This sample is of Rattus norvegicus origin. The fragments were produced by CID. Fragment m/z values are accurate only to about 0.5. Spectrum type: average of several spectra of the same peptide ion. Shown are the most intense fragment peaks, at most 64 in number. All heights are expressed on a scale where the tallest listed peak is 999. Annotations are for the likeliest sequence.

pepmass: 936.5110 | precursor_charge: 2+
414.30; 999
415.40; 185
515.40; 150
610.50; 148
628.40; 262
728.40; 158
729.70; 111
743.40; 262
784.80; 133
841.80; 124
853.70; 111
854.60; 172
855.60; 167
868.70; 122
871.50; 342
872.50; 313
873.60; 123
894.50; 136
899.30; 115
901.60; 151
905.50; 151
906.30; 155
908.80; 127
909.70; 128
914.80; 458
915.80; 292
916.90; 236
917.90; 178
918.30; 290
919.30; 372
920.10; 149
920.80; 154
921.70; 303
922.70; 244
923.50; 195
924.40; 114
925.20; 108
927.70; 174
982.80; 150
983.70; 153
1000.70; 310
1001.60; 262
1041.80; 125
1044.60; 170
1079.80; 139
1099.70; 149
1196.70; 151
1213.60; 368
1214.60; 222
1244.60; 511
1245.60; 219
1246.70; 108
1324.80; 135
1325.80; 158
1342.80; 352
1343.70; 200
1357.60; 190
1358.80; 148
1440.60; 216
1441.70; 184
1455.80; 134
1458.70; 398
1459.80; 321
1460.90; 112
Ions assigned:
- 414.30: y_4
- 515.40: y_5
- 628.40: y_6
- 743.40: y_7
- 871.50: y_8
- 1000.70: y_9
- 1099.70: y_10
- 1213.60: y_11
- 1342.80: y_12
- 1455.80: y_13
- 728.40: y_13^2+
- 1244.60: b_11
- 1357.60: b_12
- 1458.70: b_13
- 927.70: prec-H2O^2+
- 415.40: y_4 isotope
- 1214.60: y_11 isotope
- 1245.60: b_11 isotope
- 1343.70: y_12 isotope
- 1459.80: b_13 isotope
Proposed peptide: ATMLIENVEKDLTPGLK
Certainty: very strong
Competing matches: none found
Mods: none